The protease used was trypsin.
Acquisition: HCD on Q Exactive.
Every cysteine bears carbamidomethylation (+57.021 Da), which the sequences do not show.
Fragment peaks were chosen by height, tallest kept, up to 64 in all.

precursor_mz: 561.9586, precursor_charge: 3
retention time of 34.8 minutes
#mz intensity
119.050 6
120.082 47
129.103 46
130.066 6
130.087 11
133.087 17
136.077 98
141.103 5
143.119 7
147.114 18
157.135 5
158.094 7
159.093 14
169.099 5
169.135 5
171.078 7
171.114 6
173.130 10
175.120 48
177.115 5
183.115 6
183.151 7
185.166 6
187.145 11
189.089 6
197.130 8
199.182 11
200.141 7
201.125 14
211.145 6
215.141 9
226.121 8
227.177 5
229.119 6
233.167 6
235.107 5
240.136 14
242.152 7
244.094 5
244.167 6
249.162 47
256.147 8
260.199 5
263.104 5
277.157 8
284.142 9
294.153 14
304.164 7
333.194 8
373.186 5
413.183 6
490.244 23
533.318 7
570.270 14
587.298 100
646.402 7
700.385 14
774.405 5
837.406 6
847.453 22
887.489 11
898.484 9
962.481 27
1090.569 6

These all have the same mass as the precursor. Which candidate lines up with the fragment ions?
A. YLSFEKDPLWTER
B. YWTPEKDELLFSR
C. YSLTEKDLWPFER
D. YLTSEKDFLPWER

The answer is D, YLTSEKDFLPWER. Matched ions (b and y): 4 for A, 1 for B, 7 for C and 11 for D.

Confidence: 0.99
Interpreted peaks: 175.120 [y1] | 304.164 [y2] | 490.244 [y3] | 587.298 [y4] | 294.153 [y4^2] | 700.385 [y5] | 847.453 [y6] | 962.481 [y7] | 1090.569 [y8] | 277.157 [b2] | 837.406 [b7] | 158.094 [y1-NH3] | 570.270 [y4-NH3] | 249.162 [a2] | 171.078 [internal TS-H2O] | 183.151 [internal LP-CO] | 187.145 [internal LT-CO] | 189.089 [internal TS] | 197.130 [internal LT-H2O] | 211.145 [internal LP] | 215.141 [internal LT] | 256.147 [internal PW-CO] | 263.104 [internal DF] | 284.142 [internal PW] | 413.183 [internal PWE] | 120.082 [Imm-F] | 136.077 [Imm-Y] | 159.093 [Imm-W]